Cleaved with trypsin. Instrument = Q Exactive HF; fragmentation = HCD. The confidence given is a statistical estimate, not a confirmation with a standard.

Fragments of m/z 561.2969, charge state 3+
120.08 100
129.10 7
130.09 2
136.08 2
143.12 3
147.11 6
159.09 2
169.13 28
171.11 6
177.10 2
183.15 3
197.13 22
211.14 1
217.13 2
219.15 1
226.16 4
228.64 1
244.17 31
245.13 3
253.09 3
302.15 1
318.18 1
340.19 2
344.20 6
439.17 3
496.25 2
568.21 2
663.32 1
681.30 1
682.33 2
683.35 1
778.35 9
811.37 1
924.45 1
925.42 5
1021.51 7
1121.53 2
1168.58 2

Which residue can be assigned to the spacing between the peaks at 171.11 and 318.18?
The spacing of 147.07 matches phenylalanine (F), whose residue mass is 147.07.

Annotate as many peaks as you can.
imm F = 120.08 | y1-H2O = 129.10 | y1-NH3 = 130.09 | a2 = 143.12 | y1 = 147.11 | imm W = 159.09 | int. PV-CO = 169.13 | b2 = 171.11 | int. PL-CO = 183.15 | int. PV = 197.13 | int. PL = 211.14 | int. FP-CO = 217.13 | y2-H2O = 226.16 | y2 = 244.17 | int. FP = 245.13 | int. HD = 253.09 | int. GFP = 302.15 | b3 = 318.18 | int. PLE = 340.19 | int. FPV = 344.20 | int. WHD = 439.17 | y4 = 496.25 | int. EWHD = 568.21 | int. PLEWH = 663.32 | y5 = 682.33 | int. PLEWHD = 778.35 | y6 = 811.37 | y7 = 924.45 | y8 = 1021.51 | y9 = 1168.58

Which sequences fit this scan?
LGFPVFPLEWHDPK
Assignment confidence: 0.99

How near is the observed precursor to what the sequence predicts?
Theoretical m/z = 561.2961, thus error = +1.5 ppm.

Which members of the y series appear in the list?
y1, y2, y4, y5, y6, y7, y8 and y9.

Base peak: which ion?
The ion imm F gives the peak at m/z 120.08; it corresponds to the immonium ion of phenylalanine.

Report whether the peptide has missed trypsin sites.
No.